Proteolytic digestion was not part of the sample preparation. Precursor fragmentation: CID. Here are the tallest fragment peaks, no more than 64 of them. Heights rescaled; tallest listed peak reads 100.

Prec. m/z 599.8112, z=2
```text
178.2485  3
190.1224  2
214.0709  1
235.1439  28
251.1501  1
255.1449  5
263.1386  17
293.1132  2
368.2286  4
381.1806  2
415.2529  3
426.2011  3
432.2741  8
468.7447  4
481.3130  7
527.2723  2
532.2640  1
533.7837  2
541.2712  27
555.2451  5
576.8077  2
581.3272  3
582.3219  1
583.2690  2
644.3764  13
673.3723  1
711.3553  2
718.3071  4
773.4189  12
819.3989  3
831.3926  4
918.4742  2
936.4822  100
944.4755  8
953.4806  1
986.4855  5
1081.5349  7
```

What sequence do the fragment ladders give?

The precursor at m/z 599.8112 with charge 2+ has a neutral mass of 1197.608 Da.

From the C-terminus, the y series, with water plus one proton (19.018) as its origin:
y2 255.1449: +236.1271 = a gap that may be H + V (this step gives no order)
y3 368.2286: +113.0837 = L/I
y4 481.3130: +113.0844 = L/I
y5 644.3764: +163.0634 = Y
y6 773.4189: +129.0425 = E
y7 936.4822: +163.0633 = Y
Mass difference, last y ion to MH+: 262.13 = a gap that may be V + Y (this step gives no order)

b-ion ladder, read starting at the N-terminus, from a single proton (1.007):
b2 263.1386: +262.1313 = a gap that may be V + Y (this step gives no order)
b3 426.2011: +163.0625 = Y
b4 555.2451: +129.0440 = E
b5 718.3071: +163.0620 = Y
b6 831.3926: +113.0855 = L/I
b7 944.4755: +113.0829 = L/I
b8 1081.5349: +137.0594 = H
Delta mass, final b ion to full peptide (MH+ minus water): 99.07 = V

Reading, N- to C-terminus: (262.1313 Da)YEYLLHV (unresolved stretches are given as masses). Mass does not tell L from I, so L stands for either.

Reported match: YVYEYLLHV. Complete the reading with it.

YV weighs 262.132, for the gap of 262.1313.
Total: 1197.607 Da calculated, 1197.608 Da from the precursor.

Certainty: 99%
Identified fragments: 936.4822 = y7 | 235.1439 = a2 | 541.2712 = b8^2 | 263.1386 = b2 | 644.3764 = y5 | 773.4189 = y6 | 944.4755 = b7 | 1081.5349 = b8 | 481.3130 = y4 | 555.2451 = b4 | 255.1449 = y2 | 831.3926 = b6 | 718.3071 = b5 | 468.7447 = y7^2 | 368.2286 = y3 | 426.2011 = b3 | 918.4742 = y7-18 | 293.1132 = internal YE | 251.1501 = internal LH | 532.2640 = b8-18^2